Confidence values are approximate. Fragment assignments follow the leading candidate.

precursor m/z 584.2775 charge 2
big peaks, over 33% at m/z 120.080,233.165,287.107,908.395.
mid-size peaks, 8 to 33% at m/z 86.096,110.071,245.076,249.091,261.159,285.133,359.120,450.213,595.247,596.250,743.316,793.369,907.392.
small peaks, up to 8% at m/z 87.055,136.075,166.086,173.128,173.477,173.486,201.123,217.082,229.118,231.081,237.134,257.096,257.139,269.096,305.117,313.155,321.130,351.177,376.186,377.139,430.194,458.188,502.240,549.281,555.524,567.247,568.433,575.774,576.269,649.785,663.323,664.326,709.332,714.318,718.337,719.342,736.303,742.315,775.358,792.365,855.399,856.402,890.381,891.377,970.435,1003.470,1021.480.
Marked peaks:
166.086,y1
313.155,y2
450.213,y3
549.281,y4
663.323,y5
792.365,y6
907.392,y7
261.159,b2
376.186,b3
718.337,b6
855.399,b7
233.165,a2
201.123,internal LD-28
217.082,internal DE-28
229.118,internal LD
237.134,internal VH
245.076,internal DE
257.139,internal HF-28
285.133,internal HF
351.177,internal NVH
359.120,internal DEN
458.188,internal DENV
86.096,Imm-L/I
87.055,Imm-N
110.071,Imm-H
120.080,Imm-F
Peptide matches:
1) FLDENVHFF | high
Elemental formula: C57H74N12O15
Calculated monoisotopic mass: 1166.5397 Da
Precursor mass error: +0.7 ppm
Matched intensity: 55%
Protein match: Dipeptidyl peptidase 9 (DPP9, Q86TI2)
Location: 806-814
Taxon: Homo sapiens

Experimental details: Sample origin: Homo sapiens. Recorded for this sample: run type: fraction series; strain: SK-N-MC expressing HLA-A*02:01; material: cells; health: Ewing sarcoma; treatment: interferon gamma; dose: 100 IU/mL; time: 24 h; extract: HLA class I peptides (bb7.2 immunoprecipitation); fraction: 2. Protease treatment was omitted before the peptides were measured. The instrument was Orbitrap Fusion, and the fragmentation method was HCD.